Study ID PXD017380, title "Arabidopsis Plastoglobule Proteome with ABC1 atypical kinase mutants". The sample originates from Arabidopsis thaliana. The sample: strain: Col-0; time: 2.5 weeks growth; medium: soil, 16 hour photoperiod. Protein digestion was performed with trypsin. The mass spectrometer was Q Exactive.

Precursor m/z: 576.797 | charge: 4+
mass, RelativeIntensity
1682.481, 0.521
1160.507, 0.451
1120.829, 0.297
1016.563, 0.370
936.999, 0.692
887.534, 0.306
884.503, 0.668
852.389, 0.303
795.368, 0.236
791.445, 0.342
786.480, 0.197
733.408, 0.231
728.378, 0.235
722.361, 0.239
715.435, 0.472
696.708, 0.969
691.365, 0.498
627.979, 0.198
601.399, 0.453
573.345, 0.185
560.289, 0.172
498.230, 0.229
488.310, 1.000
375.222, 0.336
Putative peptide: SESQKEEENVKETANLLDIK
Probability correct: 99%
Chemical formula: C96H162N26O39
Calculated mass: 2303.1492 Da
Explained intensity: 60%
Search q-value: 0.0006
Protein: Nucleic acid-binding, OB-fold-like protein (F24G16.250, Q9M1X8)
Protein positions: 93-112
Marked peaks: 375.222 = y3+, 488.310 = y4+, 601.399 = y5+, 715.435 = y6+, 786.480 = y7+, 887.534 = y8+, 1016.563 = y9+, 936.999 = y16++, 696.708 = y18+++, 1160.507 = b10+, 795.368 = b14++, 852.389 = b15++